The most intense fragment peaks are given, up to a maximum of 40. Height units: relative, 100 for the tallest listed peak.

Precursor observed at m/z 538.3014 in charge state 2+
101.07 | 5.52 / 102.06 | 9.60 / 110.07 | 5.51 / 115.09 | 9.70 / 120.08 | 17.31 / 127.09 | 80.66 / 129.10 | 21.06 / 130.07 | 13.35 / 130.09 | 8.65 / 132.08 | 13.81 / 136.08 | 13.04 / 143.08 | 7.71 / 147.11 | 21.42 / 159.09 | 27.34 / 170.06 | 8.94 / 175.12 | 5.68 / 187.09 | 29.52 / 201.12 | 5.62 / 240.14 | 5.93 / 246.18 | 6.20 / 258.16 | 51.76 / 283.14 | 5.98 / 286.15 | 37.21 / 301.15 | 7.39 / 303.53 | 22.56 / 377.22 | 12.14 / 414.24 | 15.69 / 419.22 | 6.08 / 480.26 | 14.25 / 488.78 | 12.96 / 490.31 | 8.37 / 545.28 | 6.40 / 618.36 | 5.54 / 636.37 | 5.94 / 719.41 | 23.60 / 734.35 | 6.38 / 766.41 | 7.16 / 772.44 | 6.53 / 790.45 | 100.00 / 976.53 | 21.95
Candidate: VWATQLMVK, 0.99
Modified residues: none
Precursor mass error: -1.2 ppm
Cleavages seen: 8 of 8
Neutral mass: 1074.588 Da
Matched peaks:
ion	m/z
y1 +K	147.11
y2 +V	246.18
y3 +M	377.22
y4 +L	490.31
y5 +Q	618.36
y6 +T	719.41
y7 +A	790.45
y8 +W	976.53
b2 +VW	286.15
y1-H2O	129.10
y1-NH3	130.09
y7-H2O	772.44
y8-NH3^2	480.26
a2	258.16
ATQ-H2O internal	283.14
ATQ internal	301.15
ATQL internal	414.24
imm. Q	101.07
imm. W	159.09

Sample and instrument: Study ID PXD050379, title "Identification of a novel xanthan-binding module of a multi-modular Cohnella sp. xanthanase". Sample species: Cohnella sp. Recorded for this sample: strain: 56 VKM B-36720; genome: JAZDQE000000000; material: culture supernatant (secretome); extract: in-gel tryptic digest. The peptides result from digestion with trypsin. Acquisition: HCD on Q Exactive HF.